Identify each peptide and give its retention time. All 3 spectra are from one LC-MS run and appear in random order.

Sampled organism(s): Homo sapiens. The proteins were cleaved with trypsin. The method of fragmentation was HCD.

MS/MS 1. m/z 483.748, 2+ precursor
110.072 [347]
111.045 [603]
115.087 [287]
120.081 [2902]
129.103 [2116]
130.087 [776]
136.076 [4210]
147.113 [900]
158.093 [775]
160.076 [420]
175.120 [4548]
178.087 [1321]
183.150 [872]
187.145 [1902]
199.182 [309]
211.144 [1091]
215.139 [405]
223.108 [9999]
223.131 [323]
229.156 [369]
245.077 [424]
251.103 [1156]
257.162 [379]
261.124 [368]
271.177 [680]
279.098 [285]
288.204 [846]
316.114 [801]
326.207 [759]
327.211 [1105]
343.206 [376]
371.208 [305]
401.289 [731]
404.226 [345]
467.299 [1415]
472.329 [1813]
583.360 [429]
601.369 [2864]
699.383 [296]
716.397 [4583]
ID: SYDEAILR
Reliability: 0.99
What each peak is: 223.108 = a2, 716.397 = y6, 175.120 = y1, 136.076 = imm(Y), 601.369 = y5, 472.329 = y4, 251.103 = b2, 288.204 = y2, 316.114 = internal DEA, 158.093 = y1-17, 401.289 = y3, 271.177 = y2-17, 583.360 = y5-18, 245.077 = internal DE, 279.098 = internal YD
Elution time: 35.0 minutes

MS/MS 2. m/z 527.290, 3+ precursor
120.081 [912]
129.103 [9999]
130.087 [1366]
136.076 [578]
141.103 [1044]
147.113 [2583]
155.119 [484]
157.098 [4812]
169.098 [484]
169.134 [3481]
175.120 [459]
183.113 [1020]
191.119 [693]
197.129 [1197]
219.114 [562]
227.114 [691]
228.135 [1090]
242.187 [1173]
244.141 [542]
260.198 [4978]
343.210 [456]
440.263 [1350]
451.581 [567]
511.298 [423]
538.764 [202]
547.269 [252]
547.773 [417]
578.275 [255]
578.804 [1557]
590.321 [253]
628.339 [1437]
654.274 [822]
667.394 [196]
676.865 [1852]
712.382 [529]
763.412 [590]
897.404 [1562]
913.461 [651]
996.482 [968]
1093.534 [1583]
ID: GVAPVSRPPEQSDLK
Reliability: 0.90
What each peak is: 129.103 = a2, 260.198 = y2, 157.098 = b2, 169.134 = internal PV-28, 147.113 = y1, 676.865 = y12(2+), 578.804 = y10(2+), 628.339 = y11(2+), 130.087 = y1-17, 440.263 = internal PVSR, 197.129 = internal PV, 242.187 = y2-18, 228.135 = b3, 141.103 = internal AP-28, 654.274 = internal PPEQSD, 913.461 = y8, 451.581 = y12(3+), 244.141 = internal SR, 712.382 = y13(2+), 169.098 = internal AP, 343.210 = internal VSR, 590.321 = y5, 667.394 = b7
Elution time: 29.7 minutes

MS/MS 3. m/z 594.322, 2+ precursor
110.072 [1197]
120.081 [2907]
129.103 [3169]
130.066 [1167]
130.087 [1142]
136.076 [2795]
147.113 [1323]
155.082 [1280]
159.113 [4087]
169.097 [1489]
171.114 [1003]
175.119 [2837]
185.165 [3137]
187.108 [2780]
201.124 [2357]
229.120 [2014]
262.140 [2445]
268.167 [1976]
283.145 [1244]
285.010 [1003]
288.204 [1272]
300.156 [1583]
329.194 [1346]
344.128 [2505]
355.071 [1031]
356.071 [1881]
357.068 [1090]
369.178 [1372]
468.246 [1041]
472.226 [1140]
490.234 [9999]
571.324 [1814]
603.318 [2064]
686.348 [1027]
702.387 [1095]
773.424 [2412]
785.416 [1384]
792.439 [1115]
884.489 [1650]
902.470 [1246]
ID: VSVEAVLPMDK
Reliability: 0.99
What each peak is: 490.234 = y4, 159.113 = a2, 129.103 = y1-18, 187.108 = b2, 344.128 = internal PMD, 262.140 = y2, 773.424 = y7, 201.124 = internal VE-28, 603.318 = y5, 229.120 = internal VE, 268.167 = b3-18, 300.156 = internal VEA, 169.097 = b2-18, 147.113 = y1, 902.470 = y8, 130.087 = y1-17, 472.226 = y4-18, 702.387 = y6, 468.246 = b5-18, 171.114 = internal AV
Elution time: 41.8 minutes